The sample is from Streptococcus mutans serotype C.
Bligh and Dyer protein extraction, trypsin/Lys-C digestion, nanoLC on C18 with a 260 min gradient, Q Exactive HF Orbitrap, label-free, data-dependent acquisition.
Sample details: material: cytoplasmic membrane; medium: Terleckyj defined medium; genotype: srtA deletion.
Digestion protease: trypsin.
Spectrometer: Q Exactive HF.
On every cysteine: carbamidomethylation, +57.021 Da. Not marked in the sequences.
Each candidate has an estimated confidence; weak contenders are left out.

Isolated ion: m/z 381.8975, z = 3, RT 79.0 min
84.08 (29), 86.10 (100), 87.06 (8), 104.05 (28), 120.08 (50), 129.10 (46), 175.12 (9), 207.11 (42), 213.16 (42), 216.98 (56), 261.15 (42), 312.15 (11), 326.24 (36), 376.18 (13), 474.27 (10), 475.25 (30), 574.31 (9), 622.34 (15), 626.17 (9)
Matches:
#1 VLILMVVDNK (99%)
Calculated monoisotopic mass: 1142.6733 Da; Intensity explained: 65%; Cleavages seen: 6 of 9; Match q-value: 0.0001; Protein match: Protein translocase subunit SecA (secA, Q8DSF0); Organism: Streptococcus mutans; Observed mass: 1142.671 Da
Ion assignments: 84.08: imm K-NH3; 86.10: imm L/I; 87.06: imm N; 104.05: imm M; 129.10: y1-H2O; 213.16: b2; 261.15: y2; 326.24: b3; 376.18: y3; 475.25: y4; 574.31: y5